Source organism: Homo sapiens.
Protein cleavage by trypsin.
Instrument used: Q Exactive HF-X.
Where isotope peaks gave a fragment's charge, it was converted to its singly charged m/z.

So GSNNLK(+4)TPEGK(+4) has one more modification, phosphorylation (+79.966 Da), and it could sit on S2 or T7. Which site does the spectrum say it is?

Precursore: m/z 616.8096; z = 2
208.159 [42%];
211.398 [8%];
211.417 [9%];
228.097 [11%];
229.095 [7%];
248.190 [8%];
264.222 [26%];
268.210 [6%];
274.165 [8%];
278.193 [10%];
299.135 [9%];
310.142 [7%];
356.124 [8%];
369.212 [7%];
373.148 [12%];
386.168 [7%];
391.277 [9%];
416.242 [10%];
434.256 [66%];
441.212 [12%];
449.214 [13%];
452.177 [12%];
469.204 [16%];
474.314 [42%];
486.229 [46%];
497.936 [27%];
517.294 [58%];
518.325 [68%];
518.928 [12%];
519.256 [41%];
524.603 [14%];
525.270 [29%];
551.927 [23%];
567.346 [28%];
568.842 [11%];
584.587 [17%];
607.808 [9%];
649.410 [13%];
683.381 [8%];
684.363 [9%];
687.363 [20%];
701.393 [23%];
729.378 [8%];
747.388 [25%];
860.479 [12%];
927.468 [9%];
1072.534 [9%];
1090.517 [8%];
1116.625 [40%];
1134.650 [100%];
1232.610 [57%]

Site assignment: T7 (GSNNLK(+4)T(ph)PEGK(+4)). With the modification on T7 there is a fit to b4 at 373.148, b5 at 486.229 and y6 at 747.388; with it on S2 there is not.

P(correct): 99%
Identified fragments:
y4: 434.256
y5-H3PO4: 517.294
precursor: 1232.610
b5: 486.229
y2: 208.159
y6: 747.388
b7-H3PO4: 701.393
b5-NH3: 469.204
y6-H3PO4: 649.410
b4: 373.148
y7: 860.479
y4-H2O: 416.242
precursor-H2O(2+): 607.808
y5-H2O(2+): 299.135
y6-H2O: 729.378
b4-NH3: 356.124